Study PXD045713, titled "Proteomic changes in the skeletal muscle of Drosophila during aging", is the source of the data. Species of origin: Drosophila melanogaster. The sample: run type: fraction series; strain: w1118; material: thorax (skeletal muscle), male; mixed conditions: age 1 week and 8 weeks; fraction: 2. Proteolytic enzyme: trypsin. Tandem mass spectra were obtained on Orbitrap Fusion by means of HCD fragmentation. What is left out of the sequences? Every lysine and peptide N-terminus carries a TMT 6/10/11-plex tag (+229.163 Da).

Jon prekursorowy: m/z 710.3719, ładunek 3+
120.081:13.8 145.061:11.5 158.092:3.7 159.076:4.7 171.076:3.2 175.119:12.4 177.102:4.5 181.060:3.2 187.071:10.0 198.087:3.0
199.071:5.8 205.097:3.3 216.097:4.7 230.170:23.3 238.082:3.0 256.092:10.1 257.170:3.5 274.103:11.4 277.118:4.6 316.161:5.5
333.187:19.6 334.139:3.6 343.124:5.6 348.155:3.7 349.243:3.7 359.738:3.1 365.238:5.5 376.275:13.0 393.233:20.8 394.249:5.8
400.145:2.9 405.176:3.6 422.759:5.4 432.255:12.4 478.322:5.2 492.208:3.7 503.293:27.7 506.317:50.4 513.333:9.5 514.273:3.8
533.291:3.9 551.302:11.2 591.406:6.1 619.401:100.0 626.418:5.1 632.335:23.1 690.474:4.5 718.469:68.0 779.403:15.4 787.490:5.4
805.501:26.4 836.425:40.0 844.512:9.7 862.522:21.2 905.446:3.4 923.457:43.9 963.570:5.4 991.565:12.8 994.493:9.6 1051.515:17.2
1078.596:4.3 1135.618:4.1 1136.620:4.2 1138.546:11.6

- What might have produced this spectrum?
  YLLVSGESGASGFEAVGTR (near certain)

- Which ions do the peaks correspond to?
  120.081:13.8 [immonium F] 145.061:11.5 [internal SG] 158.092:3.7 [y1-NH3+] 159.076:4.7 [internal AS] 171.076:3.2 [?] 175.119:12.4 [y1+] 177.102:4.5 [internal GF-CO] 181.060:3.2 [?] 187.071:10.0 [internal GE] 198.087:3.0 [internal SGA-H2O]
199.071:5.8 [?] 205.097:3.3 [internal GF] 216.097:4.7 [internal SGA] 230.170:23.3 [cleaved tag] 238.082:3.0 [?] 256.092:10.1 [internal SGE-H2O] 257.170:3.5 [?] 274.103:11.4 [internal SGE] 277.118:4.6 [internal FE] 316.161:5.5 [y3-NH3+]
333.187:19.6 [y3+] 334.139:3.6 [internal GFE] 343.124:5.6 [?] 348.155:3.7 [internal FEA] 349.243:3.7 [?] 359.738:3.1 [?] 365.238:5.5 [a1+] 376.275:13.0 [?] 393.233:20.8 [b1+] 394.249:5.8 [?]
400.145:2.9 [?] 405.176:3.6 [internal GFEA] 422.759:5.4 [?] 432.255:12.4 [y4+] 478.322:5.2 [a2+] 492.208:3.7 [?] 503.293:27.7 [y5+] 506.317:50.4 [b2+] 513.333:9.5 [?] 514.273:3.8 [?]
533.291:3.9 [?] 551.302:11.2 [?] 591.406:6.1 [a3+] 619.401:100.0 [b3+] 626.418:5.1 [?] 632.335:23.1 [y6+] 690.474:4.5 [a4+] 718.469:68.0 [b4+] 779.403:15.4 [y7+] 787.490:5.4 [b5-H2O+]
805.501:26.4 [b5+] 836.425:40.0 [y8+] 844.512:9.7 [b6-H2O+] 862.522:21.2 [b6+] 905.446:3.4 [y9-H2O+] 923.457:43.9 [y9+] 963.570:5.4 [a7+] 991.565:12.8 [b7+] 994.493:9.6 [y10+] 1051.515:17.2 [y11+]
1078.596:4.3 [b8+] 1135.618:4.1 [b9+] 1136.620:4.2 [b9+ isotope] 1138.546:11.6 [y12+]

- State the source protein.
  ADP-ribosylarginine hydrolase CG2909 (CG2909, Q9W2W5), residues 143 to 161.

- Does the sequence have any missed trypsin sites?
  None were missed.